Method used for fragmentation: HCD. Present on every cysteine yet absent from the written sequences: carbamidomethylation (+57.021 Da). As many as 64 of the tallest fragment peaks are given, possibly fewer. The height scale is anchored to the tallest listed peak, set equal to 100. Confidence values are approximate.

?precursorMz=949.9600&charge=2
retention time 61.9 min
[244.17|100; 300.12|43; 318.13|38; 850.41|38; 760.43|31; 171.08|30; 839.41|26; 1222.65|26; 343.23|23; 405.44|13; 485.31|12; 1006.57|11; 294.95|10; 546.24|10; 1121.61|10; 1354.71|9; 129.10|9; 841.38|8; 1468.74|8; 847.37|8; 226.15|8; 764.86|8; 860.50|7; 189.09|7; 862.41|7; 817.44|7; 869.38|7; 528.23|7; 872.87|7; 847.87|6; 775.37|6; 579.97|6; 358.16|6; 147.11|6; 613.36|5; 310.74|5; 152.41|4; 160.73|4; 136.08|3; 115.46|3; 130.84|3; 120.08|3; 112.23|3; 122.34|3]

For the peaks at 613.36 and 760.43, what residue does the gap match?
The observed gap, 147.07, agrees with the residue mass of phenylalanine (F), 147.07.

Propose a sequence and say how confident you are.
STELDMTDFVFQAAVPK
How sure: 0.99

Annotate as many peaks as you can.
120.08 imm(F) | 129.10 y1-H2O | 147.11 y1 | 171.08 b2-H2O | 189.09 b2 | 226.15 y2-H2O | 244.17 y2 | 300.12 b3-H2O | 318.13 b3 | 343.23 y3 | 358.16 int. ELD | 485.31 y5 | 528.23 b5-H2O | 546.24 b5 | 613.36 y6 | 760.43 y7 | 1006.57 y9 | 1121.61 y10 | 1222.65 y11